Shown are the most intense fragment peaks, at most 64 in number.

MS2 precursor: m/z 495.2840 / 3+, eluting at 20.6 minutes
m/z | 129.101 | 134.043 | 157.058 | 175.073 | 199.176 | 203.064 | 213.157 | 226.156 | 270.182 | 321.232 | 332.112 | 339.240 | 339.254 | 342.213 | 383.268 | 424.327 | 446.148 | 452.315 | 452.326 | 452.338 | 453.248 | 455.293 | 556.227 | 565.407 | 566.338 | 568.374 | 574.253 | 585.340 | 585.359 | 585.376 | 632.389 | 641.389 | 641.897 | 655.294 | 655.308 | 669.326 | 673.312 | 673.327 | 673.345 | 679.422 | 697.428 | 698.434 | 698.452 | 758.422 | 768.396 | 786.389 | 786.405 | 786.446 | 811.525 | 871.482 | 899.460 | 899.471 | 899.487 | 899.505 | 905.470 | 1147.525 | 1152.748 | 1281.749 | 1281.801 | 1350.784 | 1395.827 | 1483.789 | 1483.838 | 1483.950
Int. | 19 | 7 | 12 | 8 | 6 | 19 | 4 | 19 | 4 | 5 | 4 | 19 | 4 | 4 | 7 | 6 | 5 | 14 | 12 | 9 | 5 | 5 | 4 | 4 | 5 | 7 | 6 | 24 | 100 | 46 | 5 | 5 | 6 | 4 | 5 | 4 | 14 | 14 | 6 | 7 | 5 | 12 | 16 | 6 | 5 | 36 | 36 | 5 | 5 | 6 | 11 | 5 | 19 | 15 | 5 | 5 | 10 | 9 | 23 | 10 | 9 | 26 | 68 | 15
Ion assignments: 134.043 y1; 585.359 y5; 698.452 y6; 811.525 y7; 1152.748 y11; 1281.801 y12; 641.389 y12^2; 203.064 b2; 332.112 b3; 446.148 b5; 574.253 b6; 673.312 b7; 786.405 b8; 899.487 b9; 1350.784 b13; 632.389 y12-H2O^2; 556.227 b6-H2O; 655.308 b7-H2O; 768.396 b8-H2O; 175.073 a2; 871.482 a9; 1483.838 prec; 339.240 internal LPK; 342.213 internal GGKV
Best match: SDEGGKVLLPKLID (prob. 99%)
Elemental formula: C66H114N16O22
Theoretical neutral mass: 1482.8294 Da
Intensity explained: 49%
Backbone bonds with an ion: 8 of 13
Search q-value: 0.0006
Protein: Tyrosine-protein kinase Lyn (LYN, P07948)
Taxon: Homo sapiens

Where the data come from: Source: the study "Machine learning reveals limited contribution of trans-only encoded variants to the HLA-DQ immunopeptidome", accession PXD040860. Organism(s): Homo sapiens. Experimental condition: run type: fraction series; strain: IHW09090; material: HLA-homozygous B lymphoblastoid cells; medium: RPMI with 15% fetal bovine serum and sodium pyruvate; extract: HLA-DQ-bound peptides (SPVL3 antibody affinity eluate); fraction: RP-HPLC fraction 22. The peptides were analyzed without enzymatic digestion. Acquisition was done on TripleTOF 5600.